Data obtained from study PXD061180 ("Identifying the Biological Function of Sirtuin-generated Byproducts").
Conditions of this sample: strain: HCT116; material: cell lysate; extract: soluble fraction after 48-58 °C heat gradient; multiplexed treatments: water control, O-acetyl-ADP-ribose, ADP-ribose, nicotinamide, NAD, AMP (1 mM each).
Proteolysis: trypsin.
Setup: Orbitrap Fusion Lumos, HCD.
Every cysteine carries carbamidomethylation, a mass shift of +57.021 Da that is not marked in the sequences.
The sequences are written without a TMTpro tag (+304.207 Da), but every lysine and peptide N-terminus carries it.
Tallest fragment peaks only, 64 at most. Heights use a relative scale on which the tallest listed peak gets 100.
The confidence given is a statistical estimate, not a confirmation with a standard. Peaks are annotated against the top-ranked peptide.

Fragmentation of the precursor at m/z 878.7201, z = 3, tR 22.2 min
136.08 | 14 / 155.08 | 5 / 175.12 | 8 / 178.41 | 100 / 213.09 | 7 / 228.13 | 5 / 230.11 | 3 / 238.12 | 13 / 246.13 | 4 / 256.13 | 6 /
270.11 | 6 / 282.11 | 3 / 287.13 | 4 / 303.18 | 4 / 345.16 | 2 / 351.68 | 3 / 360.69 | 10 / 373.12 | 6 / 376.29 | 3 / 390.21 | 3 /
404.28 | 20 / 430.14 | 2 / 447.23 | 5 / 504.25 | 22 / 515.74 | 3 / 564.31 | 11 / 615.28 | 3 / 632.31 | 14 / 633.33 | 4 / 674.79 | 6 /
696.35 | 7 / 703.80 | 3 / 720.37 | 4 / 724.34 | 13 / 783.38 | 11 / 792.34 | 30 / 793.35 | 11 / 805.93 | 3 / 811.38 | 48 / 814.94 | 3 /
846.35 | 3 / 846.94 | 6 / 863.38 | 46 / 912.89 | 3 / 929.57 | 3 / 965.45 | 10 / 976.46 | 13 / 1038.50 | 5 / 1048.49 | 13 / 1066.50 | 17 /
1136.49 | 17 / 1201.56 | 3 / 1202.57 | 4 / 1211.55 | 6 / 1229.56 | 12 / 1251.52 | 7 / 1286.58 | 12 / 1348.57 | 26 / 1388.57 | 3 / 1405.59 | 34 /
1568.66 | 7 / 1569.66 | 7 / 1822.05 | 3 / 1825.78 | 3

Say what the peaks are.
136.08 (imm Y), 155.08 (PG internal), 175.12 (y1), 213.09 (PD internal), 238.12 (PGT-H2O internal), 256.13 (PGT internal), 270.11 (GPD internal), 303.18 (y2), 345.16 (CLA internal), 373.12 (PDC internal), 376.29 (a1), 390.21 (y3), 404.28 (b1), 430.14 (GPDC internal), 447.23 (y4), 504.25 (y5), 564.31 (b2), 615.28 (y6-NH3), 632.31 (y6), 674.79 (y12²⁺), 696.35 (a3), 724.34 (b3), 783.38 (a4), 792.34 (y7), 811.38 (b4), 846.35 (y8-NH3), 863.38 (y8), 965.45 (b6), 976.46 (y9), 1038.50 (a7), 1048.49 (b7-H2O), 1066.50 (b7), 1136.49 (y10), 1201.56 (a8), 1202.57 (a8+i), 1211.55 (b8-H2O), 1229.56 (b8), 1251.52 (y11), 1286.58 (b9), 1348.57 (y12), 1388.57 (y13-NH3), 1405.59 (y13), 1568.66 (y14), 1569.66 (y14+i)

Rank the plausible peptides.
VCCSPGTYGPDCLACQGGSQR (almost certain, 99%)

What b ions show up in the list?
b1, b2, b3, b4, b6, b7, b8 and b9.

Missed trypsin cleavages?
It has none.

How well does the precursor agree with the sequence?
Expected m/z 878.7211; deviation -1.2 ppm.

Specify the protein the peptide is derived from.
Protein disulfide isomerase CRELD2 (CRELD2, Q6UXH1), residues 126 to 146.